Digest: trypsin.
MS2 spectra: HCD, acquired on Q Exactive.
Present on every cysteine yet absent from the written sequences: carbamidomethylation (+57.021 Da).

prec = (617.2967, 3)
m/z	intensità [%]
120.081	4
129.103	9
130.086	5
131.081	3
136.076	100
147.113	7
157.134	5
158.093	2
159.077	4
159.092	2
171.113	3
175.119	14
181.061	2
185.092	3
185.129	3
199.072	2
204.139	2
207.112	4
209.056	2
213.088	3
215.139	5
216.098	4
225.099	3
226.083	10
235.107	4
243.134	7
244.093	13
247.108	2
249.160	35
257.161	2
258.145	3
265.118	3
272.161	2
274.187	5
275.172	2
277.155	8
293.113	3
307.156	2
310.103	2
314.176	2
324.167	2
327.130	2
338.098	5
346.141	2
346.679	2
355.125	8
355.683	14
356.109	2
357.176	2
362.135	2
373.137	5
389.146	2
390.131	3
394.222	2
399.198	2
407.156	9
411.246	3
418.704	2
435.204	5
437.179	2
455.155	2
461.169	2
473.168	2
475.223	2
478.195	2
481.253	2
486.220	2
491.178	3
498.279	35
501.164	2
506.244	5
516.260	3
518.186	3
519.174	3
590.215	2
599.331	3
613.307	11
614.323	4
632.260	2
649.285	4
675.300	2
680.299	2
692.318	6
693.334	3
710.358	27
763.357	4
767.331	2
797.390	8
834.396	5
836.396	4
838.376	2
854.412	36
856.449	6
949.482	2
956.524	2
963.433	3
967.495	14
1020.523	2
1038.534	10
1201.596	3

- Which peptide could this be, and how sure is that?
  YLENEYALGSPDSHVR
Reliability: 0.99
Runners-up: none close

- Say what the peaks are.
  [(136.076, "immonium Y"), (854.412, "y8"), (249.160, "a2"), (498.279, "y4"), (710.358, "y6"), (355.683, "y6^2"), (175.119, "y1"), (967.495, "y9"), (244.093, "internal-EN"), (613.307, "y5"), (1038.534, "y10"), (226.083, "internal-EN-H2O"), (407.156, "internal-NEY"), (277.155, "b2"), (355.125, "internal-ENE-H2O"), (797.390, "y7"), (243.134, "internal-LE"), (215.139, "internal-LE-CO"), (373.137, "internal-ENE"), (157.134, "internal-AL-CO"), (274.187, "y2"), (235.107, "internal-YA"), (836.396, "y8-H2O"), (649.285, "b5"), (216.098, "internal-EN-CO"), (207.112, "internal-YA-CO"), (411.246, "y3"), (185.129, "internal-AL"), (293.113, "internal-EY"), (225.099, "internal-SH"), (693.334, "y6-NH3"), (213.088, "internal-PD"), (258.145, "internal-LGS"), (1201.596, "y11"), (265.118, "internal-EY-CO"), (185.092, "internal-SP"), (171.113, "internal-LG"), (437.179, "internal-PDSH"), (357.176, "internal-LEN"), (346.679, "y6-H2O^2"), (478.195, "internal-NEYA"), (949.482, "y9-H2O"), (632.260, "b5-NH3"), (481.253, "y4-NH3"), (257.161, "y2-NH3"), (399.198, "y7^2"), (418.704, "y8-H2O^2"), (324.167, "internal-SHV"), (394.222, "y3-NH3"), (389.146, "internal-NEY-H2O"), (486.220, "internal-LENE"), (158.093, "y1-NH3"), (838.376, "b15^2"), (307.156, "y5^2"), (1020.523, "y10-H2O")]
Likely also present: SALEAAWACQK (2+), giving y1 147.113, b2 159.077, b3 272.161, y2 275.172, y3 435.204, y5 692.318, y6 763.357, y7 834.396, y8 963.433